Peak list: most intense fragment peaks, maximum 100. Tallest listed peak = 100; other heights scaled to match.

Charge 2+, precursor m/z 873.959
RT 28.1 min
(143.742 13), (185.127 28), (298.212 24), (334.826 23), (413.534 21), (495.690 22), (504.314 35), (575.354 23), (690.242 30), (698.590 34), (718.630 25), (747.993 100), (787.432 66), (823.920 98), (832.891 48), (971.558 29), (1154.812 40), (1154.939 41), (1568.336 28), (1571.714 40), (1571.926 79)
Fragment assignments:
y4+	504.314
y5+	575.354
y7+	787.432
b2+	185.127
b3+	298.212
Plausible peptides:
1. AILATGATM(+15.99)NPDAPLFK	0.90
Modifications: oxidation on M9
Formula: C78H127N19O24S
Share of listed intensity explained: 21%
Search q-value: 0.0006
Protein match: Pyruvate kinase (SS50377_16865, V6LRS9)
Protein positions: 330-346
Protein's organism: Spironucleus salmonicida
Neutral mass: 1745.903 Da
Residues whose order the peaks leave open: A1-I2, A4-N10, P11-D12, P14-K17

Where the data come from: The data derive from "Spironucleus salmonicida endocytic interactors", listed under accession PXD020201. Organism: Spironucleus salmonicida. Experimental condition: extract: native anti-HA co-immunoprecipitation eluate. Protein digestion was performed with trypsin. Instrument | Orbitrap Fusion Lumos.